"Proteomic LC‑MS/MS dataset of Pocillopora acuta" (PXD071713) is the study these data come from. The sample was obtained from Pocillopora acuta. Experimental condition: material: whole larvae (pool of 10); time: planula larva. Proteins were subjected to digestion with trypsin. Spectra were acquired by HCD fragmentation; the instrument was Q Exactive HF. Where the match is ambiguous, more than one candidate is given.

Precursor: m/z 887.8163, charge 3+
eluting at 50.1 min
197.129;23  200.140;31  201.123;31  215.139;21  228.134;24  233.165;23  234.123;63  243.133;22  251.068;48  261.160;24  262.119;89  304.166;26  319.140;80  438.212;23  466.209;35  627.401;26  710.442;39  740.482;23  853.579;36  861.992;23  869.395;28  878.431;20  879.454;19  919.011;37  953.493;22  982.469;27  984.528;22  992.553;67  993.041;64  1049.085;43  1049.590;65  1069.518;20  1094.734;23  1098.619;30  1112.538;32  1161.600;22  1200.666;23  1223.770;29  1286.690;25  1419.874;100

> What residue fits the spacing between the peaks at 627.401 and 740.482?
It works out to 113.081, which fits leucine or isoleucine (L/I) (residue mass 113.084).

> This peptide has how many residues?
23 amino acid residues.

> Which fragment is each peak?
| m/z | ion |
|---|---|
| 627.401 | y5 |
| 740.482 | y6 |
| 1223.770 | y10 |
| 1419.874 | y12 |
| 710.442 | y12++ |
| 861.992 | y15++ |
| 919.011 | y16++ |
| 992.553 | y17++ |
| 1049.085 | y18++ |
| 1098.619 | y19++ |
| 1200.666 | y21++ |
| 262.119 | b2 |
| 319.140 | b3 |
| 466.209 | b4 |
| 234.123 | a2 |
| 438.212 | a4 |
| 197.129 | int PV |
| 200.140 | int IN-CO |
| 228.134 | int IN |
| 233.165 | int IF-CO |
| 261.160 | int IF |
| 304.166 | int GFV |
| 1049.590 | y18++ M+1 |

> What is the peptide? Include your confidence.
{"NFGFVIFNSSEPVEQILINRPIK": 0.99}

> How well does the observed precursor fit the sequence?
Expected m/z 887.8182; deviation -2.1 ppm.

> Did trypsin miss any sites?
None present.

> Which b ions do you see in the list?
b2, b3 and b4.

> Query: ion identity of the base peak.
That's y12 at m/z 1419.874, in other words the last 12 residues (PVEQILINRPIK), charge 1+.